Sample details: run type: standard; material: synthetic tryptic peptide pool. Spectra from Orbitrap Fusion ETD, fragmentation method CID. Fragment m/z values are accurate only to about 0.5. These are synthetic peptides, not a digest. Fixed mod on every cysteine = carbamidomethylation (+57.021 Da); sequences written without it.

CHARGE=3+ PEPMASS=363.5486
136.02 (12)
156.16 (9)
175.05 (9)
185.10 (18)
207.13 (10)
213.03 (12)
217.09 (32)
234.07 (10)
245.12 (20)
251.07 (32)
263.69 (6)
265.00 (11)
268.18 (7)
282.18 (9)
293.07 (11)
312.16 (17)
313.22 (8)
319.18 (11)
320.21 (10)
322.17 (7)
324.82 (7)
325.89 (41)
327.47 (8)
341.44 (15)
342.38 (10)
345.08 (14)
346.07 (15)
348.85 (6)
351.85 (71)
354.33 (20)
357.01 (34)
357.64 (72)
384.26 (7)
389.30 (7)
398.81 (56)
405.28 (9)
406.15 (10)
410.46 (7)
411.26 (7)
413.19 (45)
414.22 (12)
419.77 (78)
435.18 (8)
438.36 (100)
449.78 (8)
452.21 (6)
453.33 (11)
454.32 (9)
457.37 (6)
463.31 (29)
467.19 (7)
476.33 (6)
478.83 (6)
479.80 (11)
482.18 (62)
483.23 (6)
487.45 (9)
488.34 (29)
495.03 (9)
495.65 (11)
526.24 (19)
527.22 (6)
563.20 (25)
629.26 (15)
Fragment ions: {"175.05": "y1", "312.16": "y2", "413.19": "y3", "526.24": "y4", "263.69": "y4^2+", "384.26": "y6^2+", "419.77": "y7^2+", "488.34": "y8^2+", "325.89": "y8^3+", "251.07": "b2", "322.17": "b3", "435.18": "b4", "563.20": "b5", "282.18": "b5^2+", "389.30": "b7^2+", "357.64": "precursor-H2O^3+", "414.22": "y3 isotope", "527.22": "y4 isotope"}
Proposed peptides:
* LHALQITHR | secure, 99%
Calculated mass: 1087.6251 Da
Intensity explained: 35%
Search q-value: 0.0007
Specificity: one end was not made by the enzyme
Order not shown by the fragments: none